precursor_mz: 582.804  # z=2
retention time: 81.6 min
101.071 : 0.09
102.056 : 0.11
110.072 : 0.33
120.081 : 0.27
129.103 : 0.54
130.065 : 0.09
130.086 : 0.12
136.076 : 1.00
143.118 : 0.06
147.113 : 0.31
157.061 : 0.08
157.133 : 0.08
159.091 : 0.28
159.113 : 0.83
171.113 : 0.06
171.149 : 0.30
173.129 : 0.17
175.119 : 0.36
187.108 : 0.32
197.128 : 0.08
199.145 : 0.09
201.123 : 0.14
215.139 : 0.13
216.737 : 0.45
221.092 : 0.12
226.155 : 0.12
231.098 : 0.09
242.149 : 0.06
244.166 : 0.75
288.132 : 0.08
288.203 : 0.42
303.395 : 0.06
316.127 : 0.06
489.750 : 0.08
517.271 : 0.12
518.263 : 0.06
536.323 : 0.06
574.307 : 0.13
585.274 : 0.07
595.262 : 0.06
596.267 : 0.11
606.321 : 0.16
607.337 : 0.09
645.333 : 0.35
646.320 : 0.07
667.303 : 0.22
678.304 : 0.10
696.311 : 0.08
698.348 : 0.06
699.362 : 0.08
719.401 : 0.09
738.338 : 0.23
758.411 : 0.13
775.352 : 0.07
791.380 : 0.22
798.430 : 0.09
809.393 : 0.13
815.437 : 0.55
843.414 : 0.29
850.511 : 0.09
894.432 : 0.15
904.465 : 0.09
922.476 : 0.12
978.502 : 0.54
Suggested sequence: SVYGLQNDIR, 99%
Modified residues: none
Calculated monoisotopic mass: 1163.5935 Da
Bond coverage: 7 of 9
From protein: Regulator of G-protein signaling 7 (RGS7, P49802)
Protein's organism: Homo sapiens
Measured neutral mass: 1163.593 Da
Order not fixed by the main ion series: S1-V2, N7-D8
Peak annotations:
175.12	y(1)+
288.20	y(2)+
517.27	y(4)+
645.33	y(5)+
758.41	y(6)+
815.44	y(7)+
978.50	y(8)+
489.75	y(8)++
187.11	b(2)+
159.11	a(2)+
101.07	immonium Q
136.08	immonium Y

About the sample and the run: The sample originates from Homo sapiens. Sample conditions: material: brain tissue; clinical group: idiopathic Parkinson's disease. Proteins were proteolysed with trypsin. Spectra were acquired by HCD fragmentation; the instrument was Q Exactive HF.